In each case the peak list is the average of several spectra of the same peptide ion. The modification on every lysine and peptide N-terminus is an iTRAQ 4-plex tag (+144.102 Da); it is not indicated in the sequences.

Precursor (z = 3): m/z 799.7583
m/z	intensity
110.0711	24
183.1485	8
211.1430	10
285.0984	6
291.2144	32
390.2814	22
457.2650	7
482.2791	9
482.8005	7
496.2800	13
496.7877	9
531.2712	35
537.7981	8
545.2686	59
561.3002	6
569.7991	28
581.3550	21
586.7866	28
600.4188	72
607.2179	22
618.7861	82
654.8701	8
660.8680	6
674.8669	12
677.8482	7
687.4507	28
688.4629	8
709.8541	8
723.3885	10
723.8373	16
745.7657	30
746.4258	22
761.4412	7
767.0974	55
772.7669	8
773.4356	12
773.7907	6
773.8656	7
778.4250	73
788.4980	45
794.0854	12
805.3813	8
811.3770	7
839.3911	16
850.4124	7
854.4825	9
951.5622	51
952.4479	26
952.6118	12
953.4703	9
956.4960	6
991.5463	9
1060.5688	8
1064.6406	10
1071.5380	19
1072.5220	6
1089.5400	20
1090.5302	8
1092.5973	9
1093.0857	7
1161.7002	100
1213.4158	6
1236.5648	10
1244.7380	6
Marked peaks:
mz,ion
291.2144,y(1)
390.2814,y(2)
600.4188,y(4)
687.4507,y(5)
788.4980,y(6)
951.5622,y(7)
1064.6406,y(8)
1161.7002,y(9)
581.3550,y(9)++
654.8701,y(10)++
723.3885,y(11)++
839.3911,b(6)
1089.5400,b(8)
545.2686,b(8)++
1236.5648,b(9)
618.7861,b(9)++
805.3813,b(12)++
1244.7380,y(10)-CH4SO
457.2650,b(3)-H3PO4
854.4825,b(7)-H3PO4
991.5463,b(8)-H3PO4
496.2800,b(8)-H3PO4++
569.7991,b(9)-H3PO4++
674.8669,b(11)-H3PO4++
767.0974,p-H3PO4+++
778.4250,p-CH4SO+++
794.0854,p-NH3+++
183.1485,internal-PL-CO
211.1430,internal-PL
285.0984,internal-HM[Oxidation]
110.0711,Imm-H
496.7877,b(8)-H3PO4++ isotope
688.4629,y(5) isotope
1090.5302,b(8) isotope
Peptide call: RSS[Phospho]QGVLHM[Oxidation]PLYTSPIVK
Reliability: 0.50
Could also be: RS[Phospho]SQGVLHM[Oxidation]PLYTSPIVK (0.50)
The doubt is over which residue is modified.
Source protein: Hormone-sensitive lipase (Lipe, P54310)
Species: Mus musculus

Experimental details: In terms of species, the sample is from Mus musculus. Peptides were fragmented with HCD.